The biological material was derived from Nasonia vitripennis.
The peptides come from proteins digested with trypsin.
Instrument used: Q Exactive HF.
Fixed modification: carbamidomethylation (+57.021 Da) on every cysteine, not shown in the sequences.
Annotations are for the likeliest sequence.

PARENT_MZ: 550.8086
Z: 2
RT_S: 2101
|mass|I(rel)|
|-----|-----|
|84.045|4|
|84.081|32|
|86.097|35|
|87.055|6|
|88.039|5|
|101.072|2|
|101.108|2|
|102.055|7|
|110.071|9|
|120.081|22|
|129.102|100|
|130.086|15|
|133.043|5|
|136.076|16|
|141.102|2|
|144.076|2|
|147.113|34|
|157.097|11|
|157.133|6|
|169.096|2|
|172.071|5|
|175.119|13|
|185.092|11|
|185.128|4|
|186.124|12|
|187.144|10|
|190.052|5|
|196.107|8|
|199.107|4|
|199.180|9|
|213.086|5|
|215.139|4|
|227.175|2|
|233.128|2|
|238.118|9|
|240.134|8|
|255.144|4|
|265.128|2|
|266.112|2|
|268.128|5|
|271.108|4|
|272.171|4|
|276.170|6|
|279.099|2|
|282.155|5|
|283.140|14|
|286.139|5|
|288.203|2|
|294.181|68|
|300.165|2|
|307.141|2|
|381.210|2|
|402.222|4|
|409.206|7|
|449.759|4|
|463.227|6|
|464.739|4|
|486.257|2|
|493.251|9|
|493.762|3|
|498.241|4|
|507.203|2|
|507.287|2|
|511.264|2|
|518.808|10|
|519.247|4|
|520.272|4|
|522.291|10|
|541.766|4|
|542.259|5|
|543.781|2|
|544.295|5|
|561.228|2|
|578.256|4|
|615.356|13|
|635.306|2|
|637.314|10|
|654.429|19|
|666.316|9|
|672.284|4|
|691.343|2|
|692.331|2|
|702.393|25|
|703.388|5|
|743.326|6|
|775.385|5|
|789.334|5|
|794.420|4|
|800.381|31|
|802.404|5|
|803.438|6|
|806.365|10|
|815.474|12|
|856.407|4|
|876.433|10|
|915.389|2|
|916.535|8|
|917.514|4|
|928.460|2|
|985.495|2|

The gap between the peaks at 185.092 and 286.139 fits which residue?
The two peaks differ by 101.047; this matches threonine (T), residue mass 101.048.

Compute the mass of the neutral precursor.
1099.603 Da, calculated as (m/z − 1.00728) × 2.

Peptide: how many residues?
The peptide is 10 residues long.

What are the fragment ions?
L/I immonium (86.097) | y6 (702.393) | y5 (615.356) | y1 (175.119) | y7 (815.474) | b2 (185.092) | a2 (157.097) | y8 (916.535) | b3-H2O (268.128) | b3 (286.139) | Q-NH3 immonium (84.045) | y8-H2O++ (449.759) | b5 (486.257) | b4-H2O (381.210) | y9++ (507.287) | Q immonium (101.072)

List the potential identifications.
1) SPTLSAQLQR | 0.99

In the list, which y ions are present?
y1, y5, y6, y7, y8 and y9.

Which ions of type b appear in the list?
b2, b3 and b5.

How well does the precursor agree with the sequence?
A theoretical m/z of 550.8066 puts the error at +3.7 ppm.

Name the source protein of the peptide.
THO complex subunit 5 (100123658, A0A7M7G8L1), residues 617 to 626.